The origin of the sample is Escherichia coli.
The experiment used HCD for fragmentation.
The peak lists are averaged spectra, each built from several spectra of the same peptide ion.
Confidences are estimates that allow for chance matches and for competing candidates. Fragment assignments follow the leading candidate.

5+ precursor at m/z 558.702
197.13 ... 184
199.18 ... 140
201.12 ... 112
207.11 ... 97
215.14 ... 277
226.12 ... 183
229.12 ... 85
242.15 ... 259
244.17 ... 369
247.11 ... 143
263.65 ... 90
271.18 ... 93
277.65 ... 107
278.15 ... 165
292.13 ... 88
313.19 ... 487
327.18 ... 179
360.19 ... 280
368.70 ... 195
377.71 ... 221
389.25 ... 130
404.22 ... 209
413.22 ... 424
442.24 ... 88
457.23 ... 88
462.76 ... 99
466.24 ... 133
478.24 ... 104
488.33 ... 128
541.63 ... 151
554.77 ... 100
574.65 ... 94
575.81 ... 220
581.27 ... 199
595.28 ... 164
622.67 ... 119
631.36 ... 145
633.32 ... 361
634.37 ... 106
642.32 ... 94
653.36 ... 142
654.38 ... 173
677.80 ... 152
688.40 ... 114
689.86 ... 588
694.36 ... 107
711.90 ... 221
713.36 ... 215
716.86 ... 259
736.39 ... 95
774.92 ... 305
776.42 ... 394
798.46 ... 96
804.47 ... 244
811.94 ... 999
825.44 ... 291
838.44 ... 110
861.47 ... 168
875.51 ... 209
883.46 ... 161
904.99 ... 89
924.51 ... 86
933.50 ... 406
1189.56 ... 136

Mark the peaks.
389.25 (y3), 488.33 (y4), 654.38 (y11^2+), 711.90 (y12^2+), 776.42 (y13^2+), 811.94 (y14^2+), 541.63 (y14^3+), 861.47 (y15^2+), 574.65 (y15^3+), 904.99 (y16^2+), 457.23 (b3), 229.12 (b3^2+), 277.65 (b4^2+), 653.36 (b5), 327.18 (b5^2+), 377.71 (b6^2+), 825.44 (b7), 413.22 (b7^2+), 924.51 (b8), 462.76 (b8^2+), 271.18 (y2-17), 736.39 (b6-18), 368.70 (b6-18^2+), 404.22 (b7-18^2+), 575.81 (b11-17^2+), 197.13 (internal PV), 201.12 (internal VT), 215.14 (internal TL), 360.19 (internal YPV)

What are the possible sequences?
1. HRYPVTAVGSVAEDNLRELGHVTLR [98%]